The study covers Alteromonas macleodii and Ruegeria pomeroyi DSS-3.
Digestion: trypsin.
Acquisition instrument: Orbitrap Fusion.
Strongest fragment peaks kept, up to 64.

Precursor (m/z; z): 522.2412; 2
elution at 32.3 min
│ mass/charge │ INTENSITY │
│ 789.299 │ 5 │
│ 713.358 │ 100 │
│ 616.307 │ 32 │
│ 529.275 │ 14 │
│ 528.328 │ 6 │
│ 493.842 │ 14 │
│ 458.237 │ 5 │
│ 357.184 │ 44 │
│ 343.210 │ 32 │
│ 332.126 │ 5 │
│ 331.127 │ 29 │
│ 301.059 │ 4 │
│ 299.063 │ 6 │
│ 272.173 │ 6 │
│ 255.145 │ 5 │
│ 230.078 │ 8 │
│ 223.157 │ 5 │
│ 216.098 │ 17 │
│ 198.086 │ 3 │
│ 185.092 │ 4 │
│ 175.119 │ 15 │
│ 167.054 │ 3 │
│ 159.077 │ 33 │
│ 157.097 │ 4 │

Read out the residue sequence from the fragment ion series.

The precursor ion at m/z 522.2412 carries charge 2+, so its neutral mass is 1042.468 Da.

The y ladder begins at 19.018 (water plus a proton) and is read from the C-terminus:
y1 175.119: +156.101 = R
y2 272.173: +97.054 = P
y3 343.210: +71.037 = A
y4 458.237: +115.027 = D
y5 529.275: +71.038 = A
y6 616.307: +87.032 = S
y7 713.358: +97.051 = P
The whole peptide (MH+) lies 330.12 above the last y ion, matching a gap of unknown composition

b ladder (N-terminus first), start = proton (1.007):
b2 159.077: +158.070 = possibly A + S, or G + T (order not shown)
b3 216.098: +57.021 = G
b4 331.127: +115.029 = D

The steps fix {158.070}GDPSADAPR, where a mass stands for residues that they leave open.

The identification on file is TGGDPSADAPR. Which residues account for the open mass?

Gap 158.070 -> TG (158.069)
Total: 1042.468 Da calculated, 1042.468 Da from the precursor.

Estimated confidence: 99%
Identified fragments:
175.119,y1
272.173,y2
343.210,y3
458.237,y4
529.275,y5
616.307,y6
713.358,y7
357.184,y7 2+
159.077,b2
216.098,b3
331.127,b4
255.145,y2-NH3
198.086,b3-H2O
157.097,internal-PS-CO
185.092,internal-PS
230.078,internal-GGD